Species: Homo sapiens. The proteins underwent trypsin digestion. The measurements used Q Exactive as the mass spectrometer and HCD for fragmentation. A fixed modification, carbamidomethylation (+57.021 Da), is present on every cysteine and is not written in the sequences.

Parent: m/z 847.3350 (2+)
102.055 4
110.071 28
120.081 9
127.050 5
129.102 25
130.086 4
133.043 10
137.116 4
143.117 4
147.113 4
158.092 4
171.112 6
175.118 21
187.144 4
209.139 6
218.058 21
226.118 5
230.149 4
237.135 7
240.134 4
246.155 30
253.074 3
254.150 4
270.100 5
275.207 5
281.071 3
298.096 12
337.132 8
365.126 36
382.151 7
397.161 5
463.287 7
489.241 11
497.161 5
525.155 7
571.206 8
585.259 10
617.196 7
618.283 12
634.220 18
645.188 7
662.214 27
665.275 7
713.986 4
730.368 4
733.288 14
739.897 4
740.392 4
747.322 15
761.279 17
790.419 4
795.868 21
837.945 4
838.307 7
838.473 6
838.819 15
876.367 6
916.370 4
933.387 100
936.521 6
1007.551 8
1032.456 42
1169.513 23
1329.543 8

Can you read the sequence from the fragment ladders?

Precursor at m/z 847.3350 and 2+, hence neutral mass 1692.655 Da.

y series (read from the C-terminus; start 19.018, water plus a proton):
y1 175.118: +156.100 = R
y2 246.155: +71.037 = A
y4 489.241: +243.086 = possibly D + Q, or E + N, or G + W (order not shown)
y5 618.283: +129.042 = E
y6 747.322: +129.039 = E
y7 876.367: +129.045 = E
y8 933.387: +57.020 = G
y9 1032.456: +99.069 = V
y10 1169.513: +137.057 = H
y11 1329.543: +160.030 = C(+57.02)
MH+ exceeds the last y ion by 364.12, corresponding to a gap, not read here

The b series is read from the N-terminus and starts from a proton (1.007):
b2 218.058: +217.051 = possibly C(+57.02) + G (order not shown)
b3 365.126: +147.068 = F
b4 525.155: +160.029 = C(+57.02)
b5 662.214: +137.059 = H
b6 761.279: +99.065 = V

Combined: [217.051 Da]FCHVGEEE[243.086 Da]AR. These steps give only the mass of each gap.

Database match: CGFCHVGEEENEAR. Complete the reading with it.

217.051 Da is C(+57.02)G, whose residues add up to 217.052.
243.086 Da is NE, whose residues add up to 243.086.
Total: 1692.662 Da calculated, 1692.655 Da from the precursor.

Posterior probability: 0.99
Assignments: 175.118 (y1); 246.155 (y2); 489.241 (y4); 618.283 (y5); 747.322 (y6); 876.367 (y7); 933.387 (y8); 1032.456 (y9); 1169.513 (y10); 585.259 (y10++); 1329.543 (y11); 665.275 (y11++); 218.058 (b2); 365.126 (b3); 525.155 (b4); 662.214 (b5); 761.279 (b6); 158.092 (y1-NH3); 133.043 (a1); 337.132 (a3); 497.161 (a4); 634.220 (a5); 733.288 (a6); 838.819 (prec-NH3++); 209.139 (int(HV-CO)); 237.135 (int(HV)); 270.100 (int(CH-CO)); 298.096 (int(CH)); 397.161 (int(CHV)); 102.055 (immonium E); 110.071 (immonium H); 120.081 (immonium F)